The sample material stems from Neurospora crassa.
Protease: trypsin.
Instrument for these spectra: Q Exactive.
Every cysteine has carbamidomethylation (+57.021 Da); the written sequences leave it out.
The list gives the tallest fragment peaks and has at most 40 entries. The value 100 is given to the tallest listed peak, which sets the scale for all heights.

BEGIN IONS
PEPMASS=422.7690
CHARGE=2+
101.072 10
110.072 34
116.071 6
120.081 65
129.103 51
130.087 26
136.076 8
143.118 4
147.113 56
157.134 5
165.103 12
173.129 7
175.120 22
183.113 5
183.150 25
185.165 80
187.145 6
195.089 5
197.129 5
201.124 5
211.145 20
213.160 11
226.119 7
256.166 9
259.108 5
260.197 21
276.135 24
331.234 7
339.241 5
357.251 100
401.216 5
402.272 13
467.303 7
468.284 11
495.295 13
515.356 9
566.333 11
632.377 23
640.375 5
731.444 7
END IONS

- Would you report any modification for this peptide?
  No, there is none to report.

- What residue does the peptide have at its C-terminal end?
  Lysine, written K.

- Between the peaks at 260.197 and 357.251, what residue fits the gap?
  Peak-to-peak difference 97.054; matches proline (P), residue mass 97.053.

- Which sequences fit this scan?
  LVFQPLK
P(correct): 99%

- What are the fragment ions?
  147.11 y1
260.20 y2
357.25 y3
632.38 y5
731.44 y6
213.16 b2
129.10 y1-H2O
130.09 y1-NH3
339.24 y3-H2O
468.28 y4-NH3
185.17 a2
183.15 internal-PL-CO
211.15 internal-PL
226.12 internal-QP
276.14 internal-FQ
101.07 immonium Q
120.08 immonium F

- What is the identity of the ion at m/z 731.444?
  The peak at m/z 731.444 is assigned to y6, which represents the last 6 residues (VFQPLK), charge 1+.

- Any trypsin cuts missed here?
  Missed cleavages: none.

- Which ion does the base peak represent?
  Peak at m/z 357.251, assigned y3: the last 3 residues (PLK), charge 1+.